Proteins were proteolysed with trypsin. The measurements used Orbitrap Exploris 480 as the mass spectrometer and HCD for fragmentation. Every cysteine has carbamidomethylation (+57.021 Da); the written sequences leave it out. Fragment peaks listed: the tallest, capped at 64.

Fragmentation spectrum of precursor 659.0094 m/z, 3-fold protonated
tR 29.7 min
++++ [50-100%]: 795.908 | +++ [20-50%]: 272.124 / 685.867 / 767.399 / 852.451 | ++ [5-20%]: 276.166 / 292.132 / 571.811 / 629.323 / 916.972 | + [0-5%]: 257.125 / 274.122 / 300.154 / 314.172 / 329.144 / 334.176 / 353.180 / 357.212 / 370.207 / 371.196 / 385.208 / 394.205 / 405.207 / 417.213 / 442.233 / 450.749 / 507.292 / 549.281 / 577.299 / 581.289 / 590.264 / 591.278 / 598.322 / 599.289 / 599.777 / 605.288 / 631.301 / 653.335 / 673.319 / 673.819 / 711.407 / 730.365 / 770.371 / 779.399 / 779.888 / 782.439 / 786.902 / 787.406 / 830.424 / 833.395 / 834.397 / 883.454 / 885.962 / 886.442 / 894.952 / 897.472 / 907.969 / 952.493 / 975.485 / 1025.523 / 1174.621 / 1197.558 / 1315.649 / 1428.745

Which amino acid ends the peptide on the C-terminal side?
Arginine, R.

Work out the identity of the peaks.
y2 +TR at 276.166; y3 +E at 405.207; y5 +PE at 631.301; y6 +R at 787.406; y6^2 at 394.205; y7^2 +I at 450.749; y8^2 +I at 507.292; y9^2 +E at 571.811; y10^2 +D at 629.323; y11^2 +I at 685.867; y12^2 +Y at 767.399; y13^2 +G at 795.908; y14^2 +L at 852.451; y15^2 +E at 916.972; y16^2 +A at 952.493; b3 +AAE at 272.124; b4 +L at 385.208; b5 +G at 442.233; b6 +Y at 605.288; b8 +ID at 833.395; y6-17 at 770.371; y7-17 at 883.454; y13-18^2 at 786.902; y15-18^2 at 907.969; a4 at 357.212; a6 at 577.299; precursor-17^3 at 653.335; internal-ELG at 300.154; internal-AEL at 314.172; internal-LGY at 334.176

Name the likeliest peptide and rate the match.
AAELGYIDEIIRPEETR [very strong, 99%]

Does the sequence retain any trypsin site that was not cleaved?
The peptide contains none.